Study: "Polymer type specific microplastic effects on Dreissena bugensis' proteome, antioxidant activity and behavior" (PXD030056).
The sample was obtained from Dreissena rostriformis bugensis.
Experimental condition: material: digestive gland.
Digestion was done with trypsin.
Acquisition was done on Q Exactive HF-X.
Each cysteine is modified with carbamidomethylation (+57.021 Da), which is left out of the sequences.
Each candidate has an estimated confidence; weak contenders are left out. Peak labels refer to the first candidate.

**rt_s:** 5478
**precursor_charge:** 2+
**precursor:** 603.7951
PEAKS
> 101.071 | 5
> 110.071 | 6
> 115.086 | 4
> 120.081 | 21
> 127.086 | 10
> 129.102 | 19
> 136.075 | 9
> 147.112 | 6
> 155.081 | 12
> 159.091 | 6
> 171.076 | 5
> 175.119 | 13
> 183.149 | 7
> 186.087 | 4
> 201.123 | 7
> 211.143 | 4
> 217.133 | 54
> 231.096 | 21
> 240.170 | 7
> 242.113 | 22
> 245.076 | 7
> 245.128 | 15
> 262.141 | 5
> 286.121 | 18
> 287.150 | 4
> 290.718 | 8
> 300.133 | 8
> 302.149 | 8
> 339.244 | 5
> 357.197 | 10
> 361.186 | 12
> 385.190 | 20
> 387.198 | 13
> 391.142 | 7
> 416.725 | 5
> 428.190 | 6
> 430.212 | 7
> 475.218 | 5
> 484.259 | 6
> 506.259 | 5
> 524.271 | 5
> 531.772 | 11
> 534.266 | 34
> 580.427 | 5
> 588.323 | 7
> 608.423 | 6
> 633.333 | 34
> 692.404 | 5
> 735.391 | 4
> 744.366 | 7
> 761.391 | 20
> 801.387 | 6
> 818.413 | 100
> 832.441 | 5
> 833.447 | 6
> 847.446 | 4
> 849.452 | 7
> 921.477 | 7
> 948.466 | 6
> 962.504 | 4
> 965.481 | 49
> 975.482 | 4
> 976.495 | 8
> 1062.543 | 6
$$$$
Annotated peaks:
y2 +PD	231.096
y3 +R	387.198
y4 +F	534.266
y5 +V	633.333
y6 +Q	761.391
y7 +G	818.413
y8 +F	965.481
y9 +P	1062.543
y9^2	531.772
b3 +SGP	242.113
b9	976.495
y6-NH3	744.366
y7-NH3	801.387
b5-H2O	428.190
int GP-CO	127.086
int GP	155.081
int GQ	186.087
int PF-CO	217.133
int PF	245.128
int GPF	302.149
imm Q	101.071
imm F	120.081
Peptide: SGPFGQVFRPD
Probability: 99%
Modifications: none | Calculated mass: 1205.5829 Da | Share of listed intensity explained: 61% | Bond coverage: 8 of 10 | Peptide ends: one end was not made by the enzyme | Order not fixed by the main ion series: S1-G2, P10-D11